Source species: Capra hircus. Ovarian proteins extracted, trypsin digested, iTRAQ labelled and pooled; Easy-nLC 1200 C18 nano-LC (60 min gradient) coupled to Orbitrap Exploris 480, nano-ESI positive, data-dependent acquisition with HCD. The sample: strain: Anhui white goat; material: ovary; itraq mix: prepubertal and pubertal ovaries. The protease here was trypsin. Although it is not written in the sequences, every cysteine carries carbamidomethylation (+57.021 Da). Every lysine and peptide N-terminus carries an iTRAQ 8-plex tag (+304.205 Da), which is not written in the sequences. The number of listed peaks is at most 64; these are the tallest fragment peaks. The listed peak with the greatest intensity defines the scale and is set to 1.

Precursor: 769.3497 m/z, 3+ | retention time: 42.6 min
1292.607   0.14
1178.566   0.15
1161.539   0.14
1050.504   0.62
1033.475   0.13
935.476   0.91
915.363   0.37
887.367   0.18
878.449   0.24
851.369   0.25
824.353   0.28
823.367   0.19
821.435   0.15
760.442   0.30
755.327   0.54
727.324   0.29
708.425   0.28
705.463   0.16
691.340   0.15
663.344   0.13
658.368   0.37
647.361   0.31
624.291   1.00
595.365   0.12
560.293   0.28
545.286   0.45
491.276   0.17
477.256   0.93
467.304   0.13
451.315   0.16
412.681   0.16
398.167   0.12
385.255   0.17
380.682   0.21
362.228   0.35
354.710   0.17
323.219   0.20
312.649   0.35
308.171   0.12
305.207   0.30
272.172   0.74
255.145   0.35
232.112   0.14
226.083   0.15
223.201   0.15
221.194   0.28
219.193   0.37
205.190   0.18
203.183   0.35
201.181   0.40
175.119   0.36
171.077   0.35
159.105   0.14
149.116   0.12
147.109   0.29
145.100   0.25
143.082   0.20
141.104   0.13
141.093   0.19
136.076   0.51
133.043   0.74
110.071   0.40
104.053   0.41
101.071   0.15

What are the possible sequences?
GDM[Oxidation]MCVNQN[Deamidated]GGYLCIPR (confident)

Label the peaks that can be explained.
immonium Q (101.07) | immonium M (104.05) | immonium C(cam) (133.04) | immonium Y (136.08) | y1 (175.12) | y2-NH3 (255.15) | y2 (272.17) | b1 (362.23) | y3 (385.26) | b2 (477.26) | y4 (545.29) | b3 (624.29) | y5 (658.37) | b4-CH4SO (691.34) | b4 (755.33) | y6 (821.44) | b5-CH4SO (851.37) | y7 (878.45) | a5 (887.37) | b5 (915.36) | y8 (935.48) | y9-NH3 (1033.48) | y9 (1050.50) | y10-NH3 (1161.54) | y10 (1178.57) | y11 (1292.61)

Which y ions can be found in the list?
y1, y2, y3, y4, y5, y6, y7, y8, y9, y10 and y11.